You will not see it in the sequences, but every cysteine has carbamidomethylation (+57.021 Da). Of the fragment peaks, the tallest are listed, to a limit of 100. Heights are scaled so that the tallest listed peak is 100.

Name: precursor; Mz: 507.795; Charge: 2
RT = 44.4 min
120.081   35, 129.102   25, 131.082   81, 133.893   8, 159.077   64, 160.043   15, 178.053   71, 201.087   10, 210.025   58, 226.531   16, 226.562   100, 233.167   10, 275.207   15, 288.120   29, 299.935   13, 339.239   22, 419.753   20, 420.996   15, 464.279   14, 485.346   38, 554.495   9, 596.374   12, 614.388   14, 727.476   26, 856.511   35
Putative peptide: SAELEPLKK
Certainty: 99%
Mods: none
Calculated mass: 1013.5757 Da
Explained intensity: 54%
Cleavages seen: 6 of 8
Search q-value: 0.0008
Specificity: one end was not made by the enzyme
Residues the ladder does not order: P6-L7
Fragment matches: 129.10 -> y1-H2O; 131.08 -> a2; 159.08 -> b2; 201.09 -> internal-AE; 275.21 -> y2; 288.12 -> b3; 339.24 -> internal-PLK; 419.75 -> y7-H2O²⁺; 464.28 -> y8²⁺; 485.35 -> y4; 596.37 -> y5-H2O; 614.39 -> y5; 727.48 -> y6; 856.51 -> y7

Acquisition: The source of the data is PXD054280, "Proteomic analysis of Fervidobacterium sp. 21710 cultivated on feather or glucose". Sample details: organism: Fervidobacterium sp; strain: DSM 21710; genome: CP126500. The proteins were cleaved with trypsin. Analysis was carried out on Orbitrap Exploris 480.